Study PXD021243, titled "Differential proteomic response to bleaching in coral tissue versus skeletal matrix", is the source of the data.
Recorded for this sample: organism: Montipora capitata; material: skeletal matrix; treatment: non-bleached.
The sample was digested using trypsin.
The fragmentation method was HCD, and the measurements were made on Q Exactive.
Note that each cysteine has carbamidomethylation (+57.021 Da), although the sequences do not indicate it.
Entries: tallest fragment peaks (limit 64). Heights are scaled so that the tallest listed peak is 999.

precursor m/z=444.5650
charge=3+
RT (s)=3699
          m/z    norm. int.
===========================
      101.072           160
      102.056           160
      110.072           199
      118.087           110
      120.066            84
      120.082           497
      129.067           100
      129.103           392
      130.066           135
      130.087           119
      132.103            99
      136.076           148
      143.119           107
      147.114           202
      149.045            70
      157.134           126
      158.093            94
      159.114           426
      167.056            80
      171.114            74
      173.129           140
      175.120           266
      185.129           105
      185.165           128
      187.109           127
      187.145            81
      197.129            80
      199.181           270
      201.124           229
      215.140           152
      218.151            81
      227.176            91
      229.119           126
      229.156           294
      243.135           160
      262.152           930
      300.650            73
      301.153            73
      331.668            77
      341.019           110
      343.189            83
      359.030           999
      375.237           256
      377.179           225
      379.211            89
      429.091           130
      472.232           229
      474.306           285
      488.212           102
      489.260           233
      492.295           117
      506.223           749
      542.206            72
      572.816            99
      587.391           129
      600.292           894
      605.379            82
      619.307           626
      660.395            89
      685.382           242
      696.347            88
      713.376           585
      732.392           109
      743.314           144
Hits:
* EIEDLLLEDSR [0.98]
Error: +8.7 ppm; Intensity explained: 39%; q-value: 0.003; Measured neutral mass: 1330.673 Da
Explained peaks: 175.120 (y1); 262.152 (y2); 377.179 (y3); 506.223 (y4); 619.307 (y5); 732.392 (y6); 243.135 (b2); 600.292 (b5); 713.376 (b6); 158.093 (y1-NH3); 488.212 (y4-H2O); 301.153 (y5-H2O++); 102.056 (a1); 215.140 (a2); 685.382 (a6)